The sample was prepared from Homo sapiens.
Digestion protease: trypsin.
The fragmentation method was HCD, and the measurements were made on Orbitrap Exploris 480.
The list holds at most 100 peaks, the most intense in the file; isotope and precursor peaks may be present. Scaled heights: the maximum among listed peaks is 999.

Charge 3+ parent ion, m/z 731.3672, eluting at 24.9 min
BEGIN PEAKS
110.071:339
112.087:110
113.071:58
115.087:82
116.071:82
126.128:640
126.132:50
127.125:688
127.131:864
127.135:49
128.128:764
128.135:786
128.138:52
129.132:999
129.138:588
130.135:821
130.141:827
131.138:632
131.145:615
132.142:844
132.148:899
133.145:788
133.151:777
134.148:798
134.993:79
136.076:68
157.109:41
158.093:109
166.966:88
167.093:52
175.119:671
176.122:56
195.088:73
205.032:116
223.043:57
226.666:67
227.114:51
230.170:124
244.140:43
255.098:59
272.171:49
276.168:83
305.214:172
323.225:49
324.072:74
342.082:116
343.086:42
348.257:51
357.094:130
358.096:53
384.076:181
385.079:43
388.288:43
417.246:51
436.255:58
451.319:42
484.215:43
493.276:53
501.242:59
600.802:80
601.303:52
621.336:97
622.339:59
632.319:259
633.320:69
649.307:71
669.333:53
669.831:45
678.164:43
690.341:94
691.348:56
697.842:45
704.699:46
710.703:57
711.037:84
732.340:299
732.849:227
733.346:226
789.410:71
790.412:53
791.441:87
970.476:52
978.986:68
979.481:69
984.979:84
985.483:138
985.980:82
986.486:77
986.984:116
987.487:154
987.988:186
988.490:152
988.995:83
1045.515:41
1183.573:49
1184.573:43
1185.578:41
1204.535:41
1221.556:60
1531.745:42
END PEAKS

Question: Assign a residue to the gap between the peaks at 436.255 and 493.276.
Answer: The distance between the peaks is 57.021, which fits the residue mass of glycine (G), 57.021.

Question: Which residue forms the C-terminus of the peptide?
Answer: Arginine (R)

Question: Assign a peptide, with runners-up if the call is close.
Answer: [+304.2071]-MGAGLGHGM[+15.9949]DRVGSEIER
Certainty: secure, 99%

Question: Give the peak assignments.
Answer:
Imm-H: 110.071
Imm-R-NH3: 112.087
reporter ion: 126.128
reporter ion: 126.132
reporter ion: 127.125
reporter ion: 127.131
reporter ion: 127.135
reporter ion: 128.128
reporter ion: 128.135
reporter ion: 128.138
reporter ion: 129.132
reporter ion: 129.138
reporter ion: 130.135
reporter ion: 130.141
reporter ion: 131.138
reporter ion: 131.145
reporter ion: 132.142
reporter ion: 132.148
reporter ion: 133.145
reporter ion: 133.151
reporter ion: 134.148
y1-H2O: 157.109
y1-NH3: 158.093
y1: 175.119
y1 iso1: 176.122
intact tag: 305.214
y3: 417.246
b1: 436.255
b2: 493.276
b4: 621.336
b4 iso1: 622.339
y6: 690.341
y6 iso1: 691.348
y7: 789.410
y7 iso1: 790.412
b6: 791.441

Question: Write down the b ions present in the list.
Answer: b1, b2, b4 and b6.

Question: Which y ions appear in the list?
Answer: y1, y3, y6 and y7.

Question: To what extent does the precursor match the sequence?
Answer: Calculation gives m/z 731.3672, hence an error of 0.0 ppm.

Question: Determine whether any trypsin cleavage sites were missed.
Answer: After R11; 1 in total.